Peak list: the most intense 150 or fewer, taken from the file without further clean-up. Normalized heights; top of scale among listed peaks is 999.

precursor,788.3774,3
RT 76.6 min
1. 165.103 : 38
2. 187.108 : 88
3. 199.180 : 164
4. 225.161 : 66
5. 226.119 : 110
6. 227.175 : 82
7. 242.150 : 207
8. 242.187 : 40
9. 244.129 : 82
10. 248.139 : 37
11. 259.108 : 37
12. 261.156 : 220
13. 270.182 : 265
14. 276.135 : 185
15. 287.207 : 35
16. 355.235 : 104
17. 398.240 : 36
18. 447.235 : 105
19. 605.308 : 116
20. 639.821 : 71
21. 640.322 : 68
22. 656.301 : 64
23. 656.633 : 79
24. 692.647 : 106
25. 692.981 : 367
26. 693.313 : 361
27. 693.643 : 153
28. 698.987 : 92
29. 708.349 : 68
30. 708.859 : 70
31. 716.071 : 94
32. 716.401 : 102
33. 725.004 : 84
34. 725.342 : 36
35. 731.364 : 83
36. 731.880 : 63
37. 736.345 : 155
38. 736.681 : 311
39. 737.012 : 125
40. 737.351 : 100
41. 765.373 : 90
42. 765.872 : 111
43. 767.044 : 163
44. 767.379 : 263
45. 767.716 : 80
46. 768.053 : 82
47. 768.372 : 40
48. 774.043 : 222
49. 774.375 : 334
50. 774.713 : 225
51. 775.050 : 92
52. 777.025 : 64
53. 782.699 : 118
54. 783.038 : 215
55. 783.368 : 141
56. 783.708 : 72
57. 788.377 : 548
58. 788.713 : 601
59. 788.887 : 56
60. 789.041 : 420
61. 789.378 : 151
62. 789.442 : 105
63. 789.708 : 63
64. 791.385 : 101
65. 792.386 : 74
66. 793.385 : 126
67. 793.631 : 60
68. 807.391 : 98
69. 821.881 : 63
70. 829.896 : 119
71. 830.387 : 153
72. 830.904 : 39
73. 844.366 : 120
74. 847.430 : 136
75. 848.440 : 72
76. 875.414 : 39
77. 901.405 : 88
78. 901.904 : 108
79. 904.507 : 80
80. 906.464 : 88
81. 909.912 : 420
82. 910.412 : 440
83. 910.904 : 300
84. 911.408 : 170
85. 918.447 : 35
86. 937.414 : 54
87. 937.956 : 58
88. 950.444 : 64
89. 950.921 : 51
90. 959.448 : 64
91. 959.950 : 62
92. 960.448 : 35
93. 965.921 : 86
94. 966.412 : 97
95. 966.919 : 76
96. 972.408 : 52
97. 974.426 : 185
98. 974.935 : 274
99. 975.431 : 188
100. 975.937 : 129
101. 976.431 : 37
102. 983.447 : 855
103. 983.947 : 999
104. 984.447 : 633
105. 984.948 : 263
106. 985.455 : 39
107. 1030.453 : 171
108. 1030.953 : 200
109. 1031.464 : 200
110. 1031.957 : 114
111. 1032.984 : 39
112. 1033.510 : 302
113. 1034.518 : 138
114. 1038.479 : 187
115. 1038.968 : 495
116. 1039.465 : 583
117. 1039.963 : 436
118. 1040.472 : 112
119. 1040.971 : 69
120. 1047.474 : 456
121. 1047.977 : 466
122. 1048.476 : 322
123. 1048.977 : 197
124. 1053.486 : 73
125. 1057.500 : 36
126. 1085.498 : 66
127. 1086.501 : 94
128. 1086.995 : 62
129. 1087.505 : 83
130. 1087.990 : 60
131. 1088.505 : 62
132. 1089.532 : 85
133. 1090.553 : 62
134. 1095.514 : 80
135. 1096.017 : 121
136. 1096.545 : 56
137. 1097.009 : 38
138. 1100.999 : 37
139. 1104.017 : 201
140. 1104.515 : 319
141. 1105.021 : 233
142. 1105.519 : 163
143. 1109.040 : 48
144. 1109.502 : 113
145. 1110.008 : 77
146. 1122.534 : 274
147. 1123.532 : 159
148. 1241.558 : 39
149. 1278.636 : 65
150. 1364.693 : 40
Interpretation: (carb)-LLQFC(cam)ENHRPAYWGTWNK
Assignment confidence: very strong, 99%
Modifications: carbamylation on the N-terminus and carbamidomethylation on C5; Precursor mass error: +1.6 ppm; Protein match: Chromatin assembly factor 1 subunit A (CHAF1A, Q13111); Organism: Homo sapiens; Measured neutral mass: 2362.110 Da; Order taken from the database: P10-Y12, G14-T15, N17-K18
Annotation: y15++ 13C = 983.947, y15++ = 983.447, y15++ 13C2 = 984.447, parent+++ 13C = 788.713, y16-NH3++ 13C = 1039.465, parent+++ = 788.377, y16-NH3++ = 1038.968, y16++ 13C = 1047.977, y16++ = 1047.474, y14++ 13C = 910.412, y16-NH3++ 13C2 = 1039.963, y14++ = 909.912, parent+++ 13C2 = 789.041, y16++ 13C2 = 1048.476, y17++ 13C = 1104.515, y17+++ 13C = 736.681, y15-NH3++ = 974.935, y9 = 1122.534, b2 = 270.182, y15++ 13C3 = 984.948, y17++ 13C2 = 1105.021, y2 = 261.156, parent-NH3+++ 13C = 783.038, internal LQ = 242.150, y17++ = 1104.017, y16++ 13C3 = 1048.977, y15-NH3++ 13C = 975.431, y16-H2O++ = 1038.479, internal QF = 276.135, y17++ 13C3 = 1105.519, y9 13C = 1123.532, y17+++ = 736.345, parent+++ 13C3 = 789.378, parent-NH3+++ 13C2 = 783.368, y15-NH3++ 13C2 = 975.937, y17+++ 13C2 = 737.012, y17-NH3++ 13C = 1096.017, y13++ = 829.896, parent-NH3+++ = 782.699, y5 = 605.308, y16-NH3++ 13C3 = 1040.472, y12++ 13C = 765.872, y14-NH3++ 13C = 901.904, y3 = 447.235, y6 = 791.385, y17+++ 13C3 = 737.351, y12++ = 765.373, y14-NH3++ = 901.405, y2-NH3 = 244.129, y17-NH3++ = 1095.514, y6 13C = 792.386, parent-NH3+++ 13C3 = 783.708, y10++ = 639.821, y11++ = 708.349, y10++ 13C = 640.322, y10 = 1278.636, b15-NH3++ = 950.444, y7-NH3 = 937.414, a2 = 242.187, internal QF-CO = 248.139, y15-NH3++ 13C3 = 976.431, b3 = 398.240

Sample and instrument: Species sampled: Homo sapiens. Sample details: strain: U2OS; treatment: untreated; time: 0 h; extract: His10-SUMO-2 conjugate purification (denaturing). The protease here was trypsin. Spectra were acquired by HCD fragmentation.